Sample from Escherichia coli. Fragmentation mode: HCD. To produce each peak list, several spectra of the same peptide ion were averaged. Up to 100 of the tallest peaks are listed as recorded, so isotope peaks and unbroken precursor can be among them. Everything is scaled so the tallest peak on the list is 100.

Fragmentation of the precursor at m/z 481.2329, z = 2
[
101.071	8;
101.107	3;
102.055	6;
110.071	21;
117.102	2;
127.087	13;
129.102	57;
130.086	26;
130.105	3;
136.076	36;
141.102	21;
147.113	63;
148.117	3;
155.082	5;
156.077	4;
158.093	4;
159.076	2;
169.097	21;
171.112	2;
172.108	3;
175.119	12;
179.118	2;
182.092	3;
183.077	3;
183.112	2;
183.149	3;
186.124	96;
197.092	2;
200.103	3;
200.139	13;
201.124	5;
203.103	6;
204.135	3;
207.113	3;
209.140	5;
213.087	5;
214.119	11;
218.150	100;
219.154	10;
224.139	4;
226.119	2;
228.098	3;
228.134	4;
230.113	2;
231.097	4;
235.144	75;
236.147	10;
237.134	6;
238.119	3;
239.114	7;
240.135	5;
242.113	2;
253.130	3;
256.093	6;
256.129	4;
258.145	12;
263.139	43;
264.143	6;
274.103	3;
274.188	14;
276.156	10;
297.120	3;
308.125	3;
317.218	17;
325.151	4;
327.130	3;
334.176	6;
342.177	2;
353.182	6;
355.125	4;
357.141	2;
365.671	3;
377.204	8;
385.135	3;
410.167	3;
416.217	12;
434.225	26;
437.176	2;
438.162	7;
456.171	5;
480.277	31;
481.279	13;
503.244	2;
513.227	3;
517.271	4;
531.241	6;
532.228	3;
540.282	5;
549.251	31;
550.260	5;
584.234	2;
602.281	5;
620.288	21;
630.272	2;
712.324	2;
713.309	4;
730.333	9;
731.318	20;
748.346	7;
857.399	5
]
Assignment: NVQAN(deam)GTEK
Reliability: 99%
Explained intensity: 42%; Backbone bonds with an ion: 7 of 8; From protein: Thiosulfate-binding protein (cysP, P16700); Location: 254-262; Organism: Escherichia coli
Peak assignments: [(147.11, "y1"), (276.16, "y2"), (377.20, "y3"), (434.23, "y4"), (549.25, "y5"), (620.29, "y6"), (748.35, "y7"), (214.12, "b2"), (342.18, "b3"), (129.10, "y1-H2O"), (130.09, "y1-NH3"), (258.15, "y2-H2O"), (416.22, "y4-H2O"), (531.24, "y5-H2O"), (532.23, "y5-NH3"), (602.28, "y6-H2O"), (730.33, "y7-H2O"), (731.32, "y7-NH3"), (365.67, "y7-H2O++"), (197.09, "b2-NH3"), (325.15, "b3-NH3"), (186.12, "a2"), (256.09, "int. N(deam)GT-H2O"), (274.10, "int. N(deam)GT"), (101.07, "immonium Q"), (101.11, "immonium K"), (102.06, "immonium E"), (130.11, "y1-H2O iso1"), (148.12, "y1 iso1"), (550.26, "y5 iso1")]